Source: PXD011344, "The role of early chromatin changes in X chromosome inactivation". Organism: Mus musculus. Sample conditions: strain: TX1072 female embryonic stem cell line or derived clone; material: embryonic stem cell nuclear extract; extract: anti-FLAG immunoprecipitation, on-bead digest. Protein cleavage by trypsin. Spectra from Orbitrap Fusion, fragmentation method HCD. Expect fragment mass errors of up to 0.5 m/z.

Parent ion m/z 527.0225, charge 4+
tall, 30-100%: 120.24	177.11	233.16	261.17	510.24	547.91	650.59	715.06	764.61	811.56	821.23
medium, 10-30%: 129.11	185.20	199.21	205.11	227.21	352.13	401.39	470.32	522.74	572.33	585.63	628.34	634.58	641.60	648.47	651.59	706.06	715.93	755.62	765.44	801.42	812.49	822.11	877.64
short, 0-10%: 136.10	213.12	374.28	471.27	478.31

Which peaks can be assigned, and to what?
120.24: Imm-F
129.11: y1-H2O
177.11: a2
205.11: b2
233.16: b4 2+
352.13: b3
401.39: y7 2+
470.32: y4
510.24: y14 3+
522.74: p-H2O 4+
547.91: y15 3+
650.59: y12 2+
706.06: y13-H2O 2+
715.06: y13 2+
755.62: y14-H2O 2+
764.61: y14 2+
801.42: y7
821.23: y15 2+
877.64: y16 2+

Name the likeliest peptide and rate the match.
GFFLLVEGGRIDHGHHEGK
How sure: almost certain
Alternatives: -

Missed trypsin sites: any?
1 missed: after R10.

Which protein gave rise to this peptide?
Alkaline phosphatase, tissue-nonspecific isozyme (Alpl, P09242), residues 326 to 344; it is shared, with other genes numbering 1.